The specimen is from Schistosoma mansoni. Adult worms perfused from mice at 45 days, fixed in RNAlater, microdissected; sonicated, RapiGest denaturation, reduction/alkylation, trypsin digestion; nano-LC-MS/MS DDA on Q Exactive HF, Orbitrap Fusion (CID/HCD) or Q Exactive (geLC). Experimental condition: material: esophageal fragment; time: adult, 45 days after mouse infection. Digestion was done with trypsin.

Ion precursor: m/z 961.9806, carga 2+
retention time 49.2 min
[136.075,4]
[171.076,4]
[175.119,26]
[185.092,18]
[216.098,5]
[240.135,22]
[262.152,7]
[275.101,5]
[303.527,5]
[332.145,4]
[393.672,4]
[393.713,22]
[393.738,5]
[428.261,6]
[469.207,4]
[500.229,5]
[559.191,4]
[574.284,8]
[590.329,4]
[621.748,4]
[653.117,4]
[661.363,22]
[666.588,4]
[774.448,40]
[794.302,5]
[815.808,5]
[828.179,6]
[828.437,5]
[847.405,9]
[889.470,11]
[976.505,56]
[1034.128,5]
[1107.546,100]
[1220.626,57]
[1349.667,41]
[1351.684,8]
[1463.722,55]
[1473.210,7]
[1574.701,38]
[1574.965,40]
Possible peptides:
1) TTEKNELMSDIATNISR | 99%
Elemental formula: C78H135N23O31S
Theoretical neutral mass: 1921.9415 Da
Mass error: +2.7 ppm
Cleavages seen: 12 of 16
Taxon: Schistosoma mansoni
Measured neutral mass: 1921.947 Da
Order taken from the database: T1-E3, T13-I15
Ion assignments: 1107.55 -> y10, 1220.63 -> y11, 976.51 -> y9, 1463.72 -> y13, 1349.67 -> y12, 774.45 -> y7, 175.12 -> y1, 661.36 -> y6, 185.09 -> b2-H2O, 889.47 -> y8, 574.28 -> b5, 262.15 -> y2, 216.10 -> internal TN, 590.33 -> y5, 332.15 -> b3